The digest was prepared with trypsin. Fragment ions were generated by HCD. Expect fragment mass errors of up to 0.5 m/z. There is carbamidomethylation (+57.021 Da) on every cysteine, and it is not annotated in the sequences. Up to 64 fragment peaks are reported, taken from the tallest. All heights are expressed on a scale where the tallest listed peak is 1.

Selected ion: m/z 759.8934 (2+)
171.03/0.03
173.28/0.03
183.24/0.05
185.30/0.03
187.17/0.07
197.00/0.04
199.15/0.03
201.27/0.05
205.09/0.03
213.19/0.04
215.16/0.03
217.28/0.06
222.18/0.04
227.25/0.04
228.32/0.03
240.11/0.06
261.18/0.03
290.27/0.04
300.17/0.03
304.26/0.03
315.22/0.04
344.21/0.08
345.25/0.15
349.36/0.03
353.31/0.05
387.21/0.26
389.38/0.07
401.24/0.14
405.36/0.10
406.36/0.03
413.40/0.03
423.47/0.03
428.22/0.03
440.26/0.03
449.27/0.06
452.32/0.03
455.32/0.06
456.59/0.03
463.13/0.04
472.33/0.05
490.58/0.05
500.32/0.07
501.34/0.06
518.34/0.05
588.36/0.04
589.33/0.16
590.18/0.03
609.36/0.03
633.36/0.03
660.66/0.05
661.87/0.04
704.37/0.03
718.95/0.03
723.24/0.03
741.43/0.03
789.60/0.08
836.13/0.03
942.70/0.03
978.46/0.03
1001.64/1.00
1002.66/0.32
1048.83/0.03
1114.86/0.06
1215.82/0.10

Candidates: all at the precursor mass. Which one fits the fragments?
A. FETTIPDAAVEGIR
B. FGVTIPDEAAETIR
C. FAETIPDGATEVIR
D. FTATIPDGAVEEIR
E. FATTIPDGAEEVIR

Answer: B

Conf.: 0.99
Fragment matches:
m/z 187.17: b2-H2O
m/z 205.09: b2
m/z 304.26: b3
m/z 387.21: b4-H2O
m/z 389.38: y3
m/z 405.36: b4
m/z 406.36: b4 13C
m/z 490.58: a5
m/z 589.33: y5
m/z 590.18: y5 13C
m/z 660.66: y6
m/z 789.60: y7
m/z 1001.64: y9
m/z 1002.66: y9 13C
m/z 1114.86: y10
m/z 1215.82: y11